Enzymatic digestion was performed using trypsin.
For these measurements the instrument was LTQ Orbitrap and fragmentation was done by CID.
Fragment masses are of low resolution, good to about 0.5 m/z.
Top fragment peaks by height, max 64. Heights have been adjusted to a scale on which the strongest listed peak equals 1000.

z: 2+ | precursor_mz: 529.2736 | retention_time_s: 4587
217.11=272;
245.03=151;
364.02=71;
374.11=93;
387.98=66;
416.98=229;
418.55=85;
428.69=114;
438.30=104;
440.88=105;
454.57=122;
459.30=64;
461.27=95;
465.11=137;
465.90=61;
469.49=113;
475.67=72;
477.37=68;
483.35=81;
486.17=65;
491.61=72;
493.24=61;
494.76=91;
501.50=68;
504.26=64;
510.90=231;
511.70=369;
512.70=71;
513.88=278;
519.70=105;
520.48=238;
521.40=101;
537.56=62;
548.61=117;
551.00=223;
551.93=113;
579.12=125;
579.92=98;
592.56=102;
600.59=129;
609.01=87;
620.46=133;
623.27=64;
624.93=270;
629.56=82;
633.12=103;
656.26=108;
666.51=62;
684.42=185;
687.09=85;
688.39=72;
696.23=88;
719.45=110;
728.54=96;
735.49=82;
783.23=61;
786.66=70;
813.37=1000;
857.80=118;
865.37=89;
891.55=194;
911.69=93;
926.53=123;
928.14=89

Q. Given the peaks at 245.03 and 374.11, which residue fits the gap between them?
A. Measured gap 129.08 versus residue mass 129.04: a match to glutamate (E).

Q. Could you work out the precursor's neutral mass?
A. It comes to 1056.533 Da, via (m/z − 1.00728) × 2.

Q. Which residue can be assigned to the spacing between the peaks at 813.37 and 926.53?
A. Peak-to-peak difference 113.16; matches leucine or isoleucine (L/I), residue mass 113.08.

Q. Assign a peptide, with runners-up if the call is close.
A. MIEFVYGAK
Probability: 0.99

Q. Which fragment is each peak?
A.
217.11	a2
245.03	b2
374.11	b3
438.30	y4
493.24	a4
520.48	parent-18(2+)
620.46	b5
684.42	y6
783.23	b6
813.37	y7
926.53	y8

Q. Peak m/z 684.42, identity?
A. Peak at m/z 684.42, assigned y6: the last 6 residues (FVYGAK), charge 1+.